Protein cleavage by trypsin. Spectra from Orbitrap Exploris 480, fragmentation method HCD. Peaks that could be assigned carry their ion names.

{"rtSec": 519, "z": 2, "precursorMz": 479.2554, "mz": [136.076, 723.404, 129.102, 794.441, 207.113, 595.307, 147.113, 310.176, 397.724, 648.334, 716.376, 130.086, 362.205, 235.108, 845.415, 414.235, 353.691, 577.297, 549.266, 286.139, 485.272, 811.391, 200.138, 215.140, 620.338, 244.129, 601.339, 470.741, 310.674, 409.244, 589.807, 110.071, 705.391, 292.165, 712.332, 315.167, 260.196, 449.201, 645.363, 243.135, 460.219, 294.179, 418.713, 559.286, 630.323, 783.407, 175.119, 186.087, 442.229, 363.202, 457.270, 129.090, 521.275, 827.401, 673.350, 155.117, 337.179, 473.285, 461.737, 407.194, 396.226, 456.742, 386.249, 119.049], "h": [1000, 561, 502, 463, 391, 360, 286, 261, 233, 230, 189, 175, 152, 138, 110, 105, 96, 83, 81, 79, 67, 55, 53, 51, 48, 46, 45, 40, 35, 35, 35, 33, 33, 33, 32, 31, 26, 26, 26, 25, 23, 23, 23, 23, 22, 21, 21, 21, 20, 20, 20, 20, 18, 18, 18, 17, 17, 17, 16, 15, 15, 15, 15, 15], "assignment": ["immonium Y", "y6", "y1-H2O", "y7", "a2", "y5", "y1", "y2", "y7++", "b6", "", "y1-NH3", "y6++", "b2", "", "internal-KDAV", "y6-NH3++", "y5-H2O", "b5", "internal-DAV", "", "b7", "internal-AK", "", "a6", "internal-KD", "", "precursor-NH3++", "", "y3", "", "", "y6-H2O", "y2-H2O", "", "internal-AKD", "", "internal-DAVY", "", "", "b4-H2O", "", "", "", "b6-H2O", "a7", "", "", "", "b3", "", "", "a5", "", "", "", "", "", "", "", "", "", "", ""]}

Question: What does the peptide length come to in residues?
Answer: It has 8 residues.

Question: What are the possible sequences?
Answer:
- YAKDAVYK, 0.99

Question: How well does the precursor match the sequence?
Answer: Expected m/z 479.2556; deviation -0.5 ppm.

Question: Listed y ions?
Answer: y1, y2, y3, y5, y6 and y7.